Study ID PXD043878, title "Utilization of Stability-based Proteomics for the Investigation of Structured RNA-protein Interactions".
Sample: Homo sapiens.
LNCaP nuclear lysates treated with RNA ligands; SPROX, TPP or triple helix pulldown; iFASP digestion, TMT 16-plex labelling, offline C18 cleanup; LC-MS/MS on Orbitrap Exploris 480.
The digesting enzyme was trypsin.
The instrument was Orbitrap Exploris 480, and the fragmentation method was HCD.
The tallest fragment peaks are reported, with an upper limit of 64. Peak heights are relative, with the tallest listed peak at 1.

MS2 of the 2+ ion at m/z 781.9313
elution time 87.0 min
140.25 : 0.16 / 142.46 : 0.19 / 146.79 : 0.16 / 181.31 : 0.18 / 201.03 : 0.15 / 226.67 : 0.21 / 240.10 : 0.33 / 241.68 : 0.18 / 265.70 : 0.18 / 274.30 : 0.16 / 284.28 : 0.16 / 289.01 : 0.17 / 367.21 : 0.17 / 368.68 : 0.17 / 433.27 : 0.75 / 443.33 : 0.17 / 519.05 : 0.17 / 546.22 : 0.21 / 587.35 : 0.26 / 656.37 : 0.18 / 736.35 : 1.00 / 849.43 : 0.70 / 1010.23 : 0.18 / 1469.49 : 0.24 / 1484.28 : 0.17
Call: (+304.21)-QPGC(+45.99)LLEQLVL [more likely than not]
Observed mass: 1561.848 Da
Annotated peaks: 433.27 b1, 587.35 b3, 736.35 b4, 849.43 b5